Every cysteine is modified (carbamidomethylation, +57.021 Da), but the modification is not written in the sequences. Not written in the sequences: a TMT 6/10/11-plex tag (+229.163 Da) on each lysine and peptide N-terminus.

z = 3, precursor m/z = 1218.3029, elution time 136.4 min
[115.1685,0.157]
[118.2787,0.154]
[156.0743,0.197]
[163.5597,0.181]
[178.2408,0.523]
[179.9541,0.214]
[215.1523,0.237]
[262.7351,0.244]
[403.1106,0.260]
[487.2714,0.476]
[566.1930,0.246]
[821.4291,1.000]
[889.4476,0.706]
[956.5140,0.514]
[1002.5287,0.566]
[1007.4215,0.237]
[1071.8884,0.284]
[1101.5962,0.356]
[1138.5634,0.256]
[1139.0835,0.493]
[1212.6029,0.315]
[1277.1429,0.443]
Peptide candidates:
#1 QEPQPQRPPPAADVVASYDYLVIGGGSGGLASAR: low, 60%
Observed mass: 3651.887 Da
Peak labels: 889.4476: y11, 1002.5287: y12, 1101.5962: y13, 487.2714: b2, 821.4291: b13²⁺, 1138.5634: b19²⁺

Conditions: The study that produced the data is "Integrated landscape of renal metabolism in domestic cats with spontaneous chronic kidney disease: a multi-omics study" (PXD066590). Sample organism: Felis catus. The peptides result from digestion with trypsin. The measurements were made on Orbitrap Fusion Lumos.